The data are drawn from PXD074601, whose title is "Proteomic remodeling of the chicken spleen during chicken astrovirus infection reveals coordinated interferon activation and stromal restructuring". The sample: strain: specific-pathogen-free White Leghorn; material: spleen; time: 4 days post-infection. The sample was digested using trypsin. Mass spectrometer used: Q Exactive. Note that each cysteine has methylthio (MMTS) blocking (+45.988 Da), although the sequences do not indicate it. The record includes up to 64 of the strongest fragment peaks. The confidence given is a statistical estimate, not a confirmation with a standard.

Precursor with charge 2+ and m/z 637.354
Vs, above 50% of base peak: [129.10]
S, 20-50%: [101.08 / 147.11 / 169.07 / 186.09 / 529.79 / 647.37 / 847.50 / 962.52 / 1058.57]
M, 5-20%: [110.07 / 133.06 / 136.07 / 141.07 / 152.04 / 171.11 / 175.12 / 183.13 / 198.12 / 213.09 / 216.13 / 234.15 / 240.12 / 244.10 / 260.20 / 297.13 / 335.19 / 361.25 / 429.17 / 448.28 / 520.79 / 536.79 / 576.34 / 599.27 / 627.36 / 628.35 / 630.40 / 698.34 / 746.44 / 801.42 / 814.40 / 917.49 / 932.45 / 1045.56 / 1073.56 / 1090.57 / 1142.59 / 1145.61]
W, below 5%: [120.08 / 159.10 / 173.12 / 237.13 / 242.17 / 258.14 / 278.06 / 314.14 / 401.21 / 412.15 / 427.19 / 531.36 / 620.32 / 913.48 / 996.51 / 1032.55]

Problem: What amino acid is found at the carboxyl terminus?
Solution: Residue: lysine (K).

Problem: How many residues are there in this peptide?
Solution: 12 residues long.

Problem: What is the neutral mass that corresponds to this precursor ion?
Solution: In daltons, 1272.693, from (m/z − 1.00728) × 2.

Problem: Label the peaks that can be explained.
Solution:
147.11: y1
260.20: y2
361.25: y3
1058.57: y10
529.79: y10^2+
1145.61: y11
814.40: b8
996.51: b10-18
628.35: prec-18^2+
599.27: int(PDTDVA)

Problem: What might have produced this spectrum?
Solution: {"KSPDTDVAVTLK": "almost certain, 99%"}
Probable second peptide in the scan: GQQDTVAQLTSK, 2+, precursor 638.33. Ions: b2 186.09, y2 234.15, y3 335.19, y4 448.28, y5 576.34, y6 647.37, y7 746.44, y9 962.52, y10 1090.57